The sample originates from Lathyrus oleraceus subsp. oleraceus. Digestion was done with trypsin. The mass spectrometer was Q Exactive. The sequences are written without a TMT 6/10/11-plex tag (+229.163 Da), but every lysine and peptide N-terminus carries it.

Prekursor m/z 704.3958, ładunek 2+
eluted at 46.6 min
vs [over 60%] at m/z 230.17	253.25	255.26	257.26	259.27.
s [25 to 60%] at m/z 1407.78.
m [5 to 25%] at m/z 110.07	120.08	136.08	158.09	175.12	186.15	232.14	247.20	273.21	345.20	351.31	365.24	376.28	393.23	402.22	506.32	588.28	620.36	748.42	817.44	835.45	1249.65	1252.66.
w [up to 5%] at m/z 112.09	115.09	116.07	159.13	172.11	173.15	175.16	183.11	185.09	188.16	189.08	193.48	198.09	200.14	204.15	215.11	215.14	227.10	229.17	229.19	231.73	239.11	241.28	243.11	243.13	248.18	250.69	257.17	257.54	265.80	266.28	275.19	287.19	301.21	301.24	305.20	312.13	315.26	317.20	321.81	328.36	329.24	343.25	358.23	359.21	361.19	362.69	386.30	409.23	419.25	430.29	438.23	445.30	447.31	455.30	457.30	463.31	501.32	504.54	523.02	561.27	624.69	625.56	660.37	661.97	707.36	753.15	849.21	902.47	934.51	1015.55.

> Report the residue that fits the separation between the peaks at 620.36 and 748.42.
The match is glutamine (Q): gap 128.06, residue mass 128.06.

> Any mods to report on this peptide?
No reportable modification.

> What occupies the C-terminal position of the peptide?
It is arginine (R).

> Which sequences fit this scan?
YLNQSVLEGR (99%)

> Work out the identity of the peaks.
175.12 [y1] | 232.14 [y2] | 361.19 [y3] | 660.37 [y6] | 902.47 [y8] | 1015.55 [y9] | 393.23 [b1] | 506.32 [b2] | 620.36 [b3] | 748.42 [b4] | 835.45 [b5] | 934.51 [b6] | 158.09 [y1-NH3] | 215.11 [y2-NH3] | 817.44 [b5-H2O] | 365.24 [a1] | 1407.78 [p] | 112.09 [immonium R-NH3] | 136.08 [immonium Y] | 230.17 [cleaved tag]

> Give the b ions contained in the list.
b1, b2, b3, b4, b5 and b6.

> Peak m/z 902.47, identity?
Peak at m/z 902.47, assigned y8: the last 8 residues (NQSVLEGR), charge 1+.